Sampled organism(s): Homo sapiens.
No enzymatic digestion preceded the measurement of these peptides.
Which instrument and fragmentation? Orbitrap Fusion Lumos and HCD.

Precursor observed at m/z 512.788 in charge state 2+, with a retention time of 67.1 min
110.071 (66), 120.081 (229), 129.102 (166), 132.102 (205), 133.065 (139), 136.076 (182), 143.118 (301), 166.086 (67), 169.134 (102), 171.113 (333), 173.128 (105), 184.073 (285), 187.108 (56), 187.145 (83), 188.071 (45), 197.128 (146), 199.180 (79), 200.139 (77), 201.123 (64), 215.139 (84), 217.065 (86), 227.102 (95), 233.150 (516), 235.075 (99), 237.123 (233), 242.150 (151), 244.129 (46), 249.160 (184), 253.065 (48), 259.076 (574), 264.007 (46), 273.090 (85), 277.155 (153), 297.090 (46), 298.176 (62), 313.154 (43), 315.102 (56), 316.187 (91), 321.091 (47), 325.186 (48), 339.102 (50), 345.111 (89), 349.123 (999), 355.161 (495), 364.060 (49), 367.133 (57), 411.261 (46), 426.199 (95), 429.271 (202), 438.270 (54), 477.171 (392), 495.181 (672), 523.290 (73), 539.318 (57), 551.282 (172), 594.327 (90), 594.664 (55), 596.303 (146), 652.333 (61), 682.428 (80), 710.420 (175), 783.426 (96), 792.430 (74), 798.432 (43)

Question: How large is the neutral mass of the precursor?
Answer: 1023.561 Da, which is the difference m/z − 1.00728 multiplied by 2.

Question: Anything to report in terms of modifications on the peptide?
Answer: No, none to report.

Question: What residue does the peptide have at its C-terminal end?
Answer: Leucine or isoleucine, symbol L/I.

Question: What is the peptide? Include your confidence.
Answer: GLAPEQPVTL [secure]

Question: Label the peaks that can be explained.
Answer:
- 132.102: y1
- 233.150: y2
- 429.271: y4
- 783.426: y7
- 171.113: b2
- 242.150: b3
- 596.303: b6
- 792.430: b8
- 215.139: y2-H2O
- 411.261: y4-H2O
- 539.318: y5-H2O
- 143.118: a2
- 298.176: int(PVT)
- 325.186: int(QPV)
- 355.161: int(PEQ)
- 426.199: int(APEQ)
- 551.282: int(PEQPV)
- 652.333: int(PEQPVT)

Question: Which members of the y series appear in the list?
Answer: y1, y2, y4 and y7.

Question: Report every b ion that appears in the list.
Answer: b2, b3, b6 and b8.

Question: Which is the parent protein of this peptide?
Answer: Acyl-coenzyme A thioesterase 1 (ACOT1, Q86TX2), residues 25 to 34; it is shared, with other genes numbering 2.

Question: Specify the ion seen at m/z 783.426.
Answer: For m/z 783.426, the assignment is y7: the last 7 residues (PEQPVTL), charge 1+.